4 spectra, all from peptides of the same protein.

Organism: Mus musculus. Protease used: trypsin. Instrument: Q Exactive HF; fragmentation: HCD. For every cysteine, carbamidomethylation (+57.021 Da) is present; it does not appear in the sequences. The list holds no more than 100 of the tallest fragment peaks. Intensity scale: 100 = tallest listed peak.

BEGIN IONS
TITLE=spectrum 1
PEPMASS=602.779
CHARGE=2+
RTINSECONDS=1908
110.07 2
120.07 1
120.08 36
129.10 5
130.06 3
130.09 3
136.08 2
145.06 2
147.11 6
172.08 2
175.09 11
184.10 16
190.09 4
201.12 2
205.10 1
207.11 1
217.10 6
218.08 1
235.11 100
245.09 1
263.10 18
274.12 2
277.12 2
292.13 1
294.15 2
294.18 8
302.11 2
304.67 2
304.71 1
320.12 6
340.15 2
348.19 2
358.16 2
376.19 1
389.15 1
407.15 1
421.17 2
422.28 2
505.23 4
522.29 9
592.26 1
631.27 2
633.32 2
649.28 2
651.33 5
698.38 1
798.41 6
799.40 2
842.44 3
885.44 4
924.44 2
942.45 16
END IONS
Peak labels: 120.08 = F immonium; 129.10 = y_1-H2O; 130.09 = y_1-NH3; 145.06 = internal GS; 147.11 = y_1; 205.10 = internal FG; 235.11 = a_2; 245.09 = b_2-H2O; 263.10 = b_2; 277.12 = internal FE; 292.13 = a_3; 294.18 = y_2; 302.11 = b_3-H2O; 320.12 = b_3; 340.15 = internal EK[+100.0160]-H2O; 348.19 = internal K[+100.0160]F-CO; 358.16 = internal EK[+100.0160]; 376.19 = internal K[+100.0160]F; 389.15 = b_4-H2O; 407.15 = b_4; 421.17 = internal GSFE; 505.23 = internal FEK[+100.0160]; 522.29 = y_3; 592.26 = internal SFEK[+100.0160]; 633.32 = y_4-H2O; 651.33 = y_4; 798.41 = y_5; 885.44 = y_6; 924.44 = y_7-H2O; 942.45 = y_7
Candidates:
* DFGSFEK[+100.0160]FK (near certain, 99%)

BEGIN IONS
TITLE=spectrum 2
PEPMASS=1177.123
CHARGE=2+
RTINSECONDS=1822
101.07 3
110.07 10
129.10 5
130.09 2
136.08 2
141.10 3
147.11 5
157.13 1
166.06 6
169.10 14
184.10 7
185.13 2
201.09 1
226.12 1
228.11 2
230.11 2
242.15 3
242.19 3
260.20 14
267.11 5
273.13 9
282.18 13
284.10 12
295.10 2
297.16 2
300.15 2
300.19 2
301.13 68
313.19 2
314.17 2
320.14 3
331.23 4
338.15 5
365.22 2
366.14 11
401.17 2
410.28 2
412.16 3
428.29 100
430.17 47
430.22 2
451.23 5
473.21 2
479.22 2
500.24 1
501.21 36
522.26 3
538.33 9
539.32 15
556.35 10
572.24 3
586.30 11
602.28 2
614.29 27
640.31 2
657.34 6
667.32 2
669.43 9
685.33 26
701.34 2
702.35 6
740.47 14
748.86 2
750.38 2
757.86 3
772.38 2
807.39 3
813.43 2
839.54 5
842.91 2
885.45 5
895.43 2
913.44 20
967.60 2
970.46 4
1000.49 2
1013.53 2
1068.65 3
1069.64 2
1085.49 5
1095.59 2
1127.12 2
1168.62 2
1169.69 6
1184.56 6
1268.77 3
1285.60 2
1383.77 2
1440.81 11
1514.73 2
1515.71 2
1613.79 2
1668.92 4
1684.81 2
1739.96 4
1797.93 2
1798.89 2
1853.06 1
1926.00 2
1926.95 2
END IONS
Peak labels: 101.07 = Q immonium; 110.07 = H immonium; 129.10 = y_1-H2O; 130.09 = y_1-NH3; 136.08 = Y immonium; 141.10 = internal PA-CO; 147.11 = y_1; 157.13 = internal AL-CO; 169.10 = internal PA; 185.13 = internal AL; 201.09 = internal EA; 226.12 = internal QP; 230.11 = internal TQ; 242.15 = internal LQ; 242.19 = y_2-H2O; 260.20 = y_2; 267.11 = internal HE; 273.13 = a_2; 282.18 = internal PAL; 297.16 = internal QPA; 300.15 = internal AK[+100.0160]; 301.13 = b_2; 313.19 = internal ALQ; 314.17 = internal EAL; 320.14 = internal HEA-H2O; 331.23 = y_3; 338.15 = internal HEA; 401.17 = internal K[+100.0160]GD; 410.28 = y_4-H2O; 412.16 = b_3-H2O; 428.29 = y_4; 430.17 = b_3; 451.23 = internal HEAL; 473.21 = a_4; 500.24 = internal K[+100.0160]GDV; 501.21 = b_4; 539.32 = y_5-NH3; 556.35 = y_5; 586.30 = a_5; 614.29 = b_5; 657.34 = a_6; 667.32 = b_6-H2O; 669.43 = y_6; 685.33 = b_6; 740.47 = y_7; 748.86 = b_13-H2O^2+; 757.86 = b_13^2+; 807.39 = b_14^2+; 839.54 = y_8; 842.91 = b_15^2+; 895.43 = b_7-H2O; 913.44 = b_7; 967.60 = y_9; 970.46 = b_8; 1068.65 = y_10; 1085.49 = b_9; 1095.59 = y_20^2+; 1168.62 = parent-NH3^2+; 1169.69 = y_11; 1184.56 = b_10; 1268.77 = y_12; 1285.60 = b_11; 1383.77 = y_13; 1440.81 = y_14; 1514.73 = b_13; 1613.79 = b_14; 1668.92 = y_15; 1684.81 = b_15; 1739.96 = y_16; 1853.06 = y_17
Candidates:
* YHEALAK[+100.0160]GDVTTQVALQPALK (near certain, 99%)

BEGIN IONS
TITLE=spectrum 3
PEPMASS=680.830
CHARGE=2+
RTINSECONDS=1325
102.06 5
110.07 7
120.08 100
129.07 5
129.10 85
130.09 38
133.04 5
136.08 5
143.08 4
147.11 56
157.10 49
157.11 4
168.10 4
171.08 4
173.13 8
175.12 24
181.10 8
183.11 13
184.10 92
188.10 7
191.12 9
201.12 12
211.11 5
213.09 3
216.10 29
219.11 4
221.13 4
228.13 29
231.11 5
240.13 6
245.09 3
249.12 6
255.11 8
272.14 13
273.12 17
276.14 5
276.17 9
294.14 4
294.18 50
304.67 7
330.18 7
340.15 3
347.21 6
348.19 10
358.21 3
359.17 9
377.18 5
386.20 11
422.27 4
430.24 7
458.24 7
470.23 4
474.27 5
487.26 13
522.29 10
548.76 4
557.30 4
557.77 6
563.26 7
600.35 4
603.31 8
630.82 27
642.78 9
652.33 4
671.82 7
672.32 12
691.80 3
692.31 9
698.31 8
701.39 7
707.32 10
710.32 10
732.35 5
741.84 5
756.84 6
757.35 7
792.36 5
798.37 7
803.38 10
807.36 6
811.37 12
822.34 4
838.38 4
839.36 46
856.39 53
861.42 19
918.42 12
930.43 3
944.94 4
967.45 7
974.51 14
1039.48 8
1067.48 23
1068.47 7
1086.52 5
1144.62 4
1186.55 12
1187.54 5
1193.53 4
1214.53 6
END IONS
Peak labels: 102.06 = E immonium; 120.08 = F immonium; 129.10 = y_1-H2O; 130.09 = y_1-NH3; 147.11 = y_1; 255.11 = b_2-NH3; 272.14 = b_2; 276.17 = y_2-H2O; 294.18 = y_2; 522.29 = y_3; 563.26 = b_5; 671.82 = parent-H2O^2+; 672.32 = parent-NH3^2+; 692.31 = b_6-H2O; 710.32 = b_6; 811.37 = a_7; 822.34 = b_7-NH3; 839.36 = b_7; 1039.48 = a_8; 1067.48 = b_8; 1186.55 = y_9-H2O; 1214.53 = b_9
Candidates:
* RDFGSFEK[+100.0160]FK (near certain, 99%)

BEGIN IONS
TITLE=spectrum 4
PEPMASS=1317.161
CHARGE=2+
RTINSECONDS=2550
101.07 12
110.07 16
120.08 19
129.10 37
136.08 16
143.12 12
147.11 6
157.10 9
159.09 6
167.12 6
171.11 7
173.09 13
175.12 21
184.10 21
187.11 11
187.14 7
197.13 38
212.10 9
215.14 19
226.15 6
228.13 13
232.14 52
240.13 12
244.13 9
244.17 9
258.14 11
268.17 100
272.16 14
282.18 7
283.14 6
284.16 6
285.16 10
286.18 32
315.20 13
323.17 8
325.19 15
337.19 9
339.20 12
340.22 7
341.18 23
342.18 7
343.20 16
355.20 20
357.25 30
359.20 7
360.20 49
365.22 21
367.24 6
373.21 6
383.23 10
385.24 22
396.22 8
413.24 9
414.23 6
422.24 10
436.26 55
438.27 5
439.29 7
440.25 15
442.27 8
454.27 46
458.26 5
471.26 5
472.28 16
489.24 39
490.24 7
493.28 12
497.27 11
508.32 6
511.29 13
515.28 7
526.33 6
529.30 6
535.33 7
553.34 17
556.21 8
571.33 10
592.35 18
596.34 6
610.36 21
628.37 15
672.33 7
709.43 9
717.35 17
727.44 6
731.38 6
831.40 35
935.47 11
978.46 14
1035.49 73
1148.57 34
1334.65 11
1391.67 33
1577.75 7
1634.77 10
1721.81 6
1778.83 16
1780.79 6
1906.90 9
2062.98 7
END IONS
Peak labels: 101.07 = Q immonium; 120.08 = F immonium; 129.10 = internal VG-CO; 143.12 = internal AV-CO; 157.10 = internal VG; 159.09 = W immonium; 171.11 = internal AV; 173.09 = internal TA; 175.12 = y_1; 187.11 = internal VS; 187.14 = a_2; 197.13 = b_2-H2O; 215.14 = b_2; 228.13 = internal VQ; 232.14 = y_2; 240.13 = internal AVS-H2O; 244.13 = internal SVG; 258.14 = internal AVS; 268.17 = b_3-H2O; 272.16 = internal TAV; 285.16 = internal GVQ; 286.18 = b_3; 357.25 = a_4; 359.20 = internal TAVS; 360.20 = y_3; 367.24 = b_4-H2O; 385.24 = b_4; 454.27 = b_5-H2O; 472.28 = b_5; 489.24 = y_4; 553.34 = b_6-H2O; 610.36 = b_7-H2O; 628.37 = b_7; 709.43 = b_8-H2O; 717.35 = y_5; 727.44 = b_8; 831.40 = y_6; 978.46 = y_7; 1035.49 = y_8; 1148.57 = y_9; 1334.65 = y_10; 1391.67 = y_11; 1577.75 = y_12; 1634.77 = y_13; 1721.81 = y_14; 1778.83 = y_15; 1906.90 = y_16; 2062.98 = y_18
Candidates:
* LTAVSVGVQGSGWGWLGFNK[+100.0160]EQGR (near certain, 99%)

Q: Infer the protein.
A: Superoxide dismutase [Mn], mitochondrial (Sod2, P09671).

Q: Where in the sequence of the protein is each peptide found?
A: YHEALAKGDVTTQVALQPALK (69-89), RDFGSFEKFK (123-132), DFGSFEKFK (124-132), LTAVSVGVQGSGWGWLGFNKEQGR (135-158).

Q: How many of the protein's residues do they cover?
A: 55 of 222 residues; coverage 25%.